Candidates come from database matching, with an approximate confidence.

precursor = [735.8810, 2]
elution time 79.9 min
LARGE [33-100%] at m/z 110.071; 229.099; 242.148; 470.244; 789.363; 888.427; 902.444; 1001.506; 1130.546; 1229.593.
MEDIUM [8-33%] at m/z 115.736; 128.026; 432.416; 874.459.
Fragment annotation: 902.44 (y10); 1001.51 (y11 +V); 1130.55 (y12 +E); 1229.59 (y13 +V); 242.15 (b3 +AAV)
Best match: AAVVEVEVGGGAAGER
Reliability: fairly high
Modifications: none | Cleavages seen: 4 of 15 | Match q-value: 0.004 | Protein: E3 ubiquitin ligase RNF121 (RNF121, Q9H920) | Location: 2-17 | Organism: Homo sapiens | Neutral mass: 1469.747 Da | Residues whose order the peaks leave open: A1-V3, E7-R16

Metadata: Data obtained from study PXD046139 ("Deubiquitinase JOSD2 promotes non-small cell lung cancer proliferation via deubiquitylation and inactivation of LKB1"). In terms of species, the sample is from Homo sapiens. Sample conditions: material: cell lysate affinity pull-down. For digestion, trypsin was used. Recorded with HCD fragmentation (instrument: Q Exactive Plus).